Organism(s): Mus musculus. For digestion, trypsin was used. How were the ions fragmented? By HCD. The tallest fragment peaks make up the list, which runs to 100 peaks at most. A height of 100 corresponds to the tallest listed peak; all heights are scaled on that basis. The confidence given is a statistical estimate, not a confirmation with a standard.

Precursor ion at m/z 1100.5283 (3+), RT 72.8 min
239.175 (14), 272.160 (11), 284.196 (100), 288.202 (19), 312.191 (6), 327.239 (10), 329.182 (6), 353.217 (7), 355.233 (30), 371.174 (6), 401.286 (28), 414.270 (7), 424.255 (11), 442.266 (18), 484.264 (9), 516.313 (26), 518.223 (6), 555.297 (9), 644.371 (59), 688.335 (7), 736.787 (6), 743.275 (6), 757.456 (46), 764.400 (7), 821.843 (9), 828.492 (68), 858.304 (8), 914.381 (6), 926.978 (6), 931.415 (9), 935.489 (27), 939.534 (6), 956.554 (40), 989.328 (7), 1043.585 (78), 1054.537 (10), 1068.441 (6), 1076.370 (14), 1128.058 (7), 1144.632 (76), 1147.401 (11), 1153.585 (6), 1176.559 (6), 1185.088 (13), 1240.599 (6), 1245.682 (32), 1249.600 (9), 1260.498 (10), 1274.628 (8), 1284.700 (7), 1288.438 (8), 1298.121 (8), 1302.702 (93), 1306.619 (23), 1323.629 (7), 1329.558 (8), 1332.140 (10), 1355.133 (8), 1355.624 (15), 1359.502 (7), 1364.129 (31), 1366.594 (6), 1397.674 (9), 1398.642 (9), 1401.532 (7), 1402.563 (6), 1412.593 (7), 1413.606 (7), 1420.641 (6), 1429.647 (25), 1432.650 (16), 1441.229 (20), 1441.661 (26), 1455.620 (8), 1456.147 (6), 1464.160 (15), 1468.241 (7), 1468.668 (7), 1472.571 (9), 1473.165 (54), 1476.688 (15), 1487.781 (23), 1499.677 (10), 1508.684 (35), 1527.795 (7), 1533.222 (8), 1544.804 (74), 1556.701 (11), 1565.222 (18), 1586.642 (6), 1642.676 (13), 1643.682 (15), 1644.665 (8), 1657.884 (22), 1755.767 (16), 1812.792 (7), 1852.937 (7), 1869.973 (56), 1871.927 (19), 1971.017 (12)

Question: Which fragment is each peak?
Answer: 288.202: y2, 401.286: y3, 516.313: y4, 644.371: y5, 757.456: y6, 828.492: y7, 956.554: y8, 1043.585: y9, 1144.632: y10, 1245.682: y11, 1302.702: y12, 1487.781: y14, 1544.804: y15, 1657.884: y16, 1869.973: y18, 935.489: y18++, 1971.017: y19, 1054.537: y20++, 1128.058: y21++, 1185.088: y22++, 1249.600: y23++, 1306.619: y24++, 1364.129: y25++, 1429.647: y26++, 1473.165: y27++, 1508.684: y28++, 1565.222: y29++, 284.196: b3, 355.233: b4, 442.266: b5, 688.335: b7, 931.415: b9, 1329.558: b12, 1642.676: b15, 821.843: b15++, 1755.767: b16, 1812.792: b17, 939.534: y8-NH3, 1284.700: y12-H2O, 764.400: y15-NH3++, 1852.937: y18-NH3, 926.978: y18-NH3++, 1176.559: y22-NH3++, 1240.599: y23-H2O++, 1274.628: y24-CH4SO++, 1298.121: y24-NH3++, 1332.140: y25-CH4SO++, 1355.133: y25-H2O++, 1355.624: y25-NH3++, 1420.641: y26-H2O++, 1464.160: y27-H2O++, 1476.688: y28-CH4SO++, 1499.677: y28-H2O++, 1533.222: y29-CH4SO++, 1556.701: y29-NH3++, 424.255: b5-H2O, 555.297: b6-H2O, 914.381: b9-NH3, 1412.593: b13-H2O, 327.239: a4, 414.270: a5, 272.160: int LAS, 1413.606: b13-H2O isotope, 1643.682: b15 isotope

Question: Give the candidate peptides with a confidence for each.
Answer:
1) AVLASMDNENM[+15.9949]HTPDIGGQGTTSQAIQDIIR, very strong

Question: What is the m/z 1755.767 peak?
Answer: m/z 1755.767 represents b16, namely the first 16 residues (AVLASMDNENMHTPDI), charge 1+.

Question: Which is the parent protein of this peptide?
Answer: Isocitrate dehydrogenase [NAD] subunit gamma 1, mitochondrial (Idh3g, P70404), residues 351 to 381.

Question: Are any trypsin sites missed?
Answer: Count: 0.

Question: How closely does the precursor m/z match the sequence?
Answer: Calculated m/z 1100.5259 implies an error of +2.2 ppm.